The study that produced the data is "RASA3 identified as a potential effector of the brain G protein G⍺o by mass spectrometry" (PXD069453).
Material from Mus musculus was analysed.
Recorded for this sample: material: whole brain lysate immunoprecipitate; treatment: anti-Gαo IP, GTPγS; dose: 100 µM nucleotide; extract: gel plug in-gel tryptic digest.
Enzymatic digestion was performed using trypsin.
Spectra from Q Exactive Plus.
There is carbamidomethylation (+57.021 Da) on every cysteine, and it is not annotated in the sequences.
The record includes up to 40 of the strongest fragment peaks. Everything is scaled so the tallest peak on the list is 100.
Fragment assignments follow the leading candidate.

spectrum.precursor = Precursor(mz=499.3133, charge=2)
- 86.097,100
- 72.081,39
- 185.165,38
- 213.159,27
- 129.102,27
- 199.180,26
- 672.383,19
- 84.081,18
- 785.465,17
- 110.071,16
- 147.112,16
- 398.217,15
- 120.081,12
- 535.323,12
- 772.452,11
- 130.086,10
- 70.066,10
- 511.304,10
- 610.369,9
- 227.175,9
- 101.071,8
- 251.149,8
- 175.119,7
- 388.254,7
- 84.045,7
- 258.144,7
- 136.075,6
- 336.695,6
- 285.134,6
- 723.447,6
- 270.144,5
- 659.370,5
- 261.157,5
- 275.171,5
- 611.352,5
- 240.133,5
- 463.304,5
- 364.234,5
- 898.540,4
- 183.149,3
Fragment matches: {"immonium L/I": 86.097, "immonium V": 72.081, "a2": 185.165, "b2": 213.159, "y1-H2O": 129.102, "int(LL-CO)": 199.180, "y5": 672.383, "immonium K-NH3": 84.081, "y6": 785.465, "immonium H": 110.071, "y1": 147.112, "int(LHF)": 398.217, "immonium F": 120.081, "y4": 535.323, "y1-NH3": 130.086, "int(LLHF)": 511.304, "b5": 610.369, "int(LL)": 227.175, "immonium Q": 101.071, "int(LH)": 251.149, "y3": 388.254, "immonium Q-NH3": 84.045, "y2-NH3": 258.144, "y5^2": 336.695, "int(HF)": 285.134, "b6": 723.447, "y2": 275.171, "b4": 463.304, "int(LLH)": 364.234, "y7": 898.540}
Matches: {"VLLHFIQK": 0.99}
PTMs: none | Formula: C49H80N12O10 | Error: +0.0 ppm | Bond coverage: 7 of 7 | Protein: Prostamide/prostaglandin F synthase (Prxl2b, Q9DB60) | Protein's organism: Mus musculus | Stretches of unproven order: none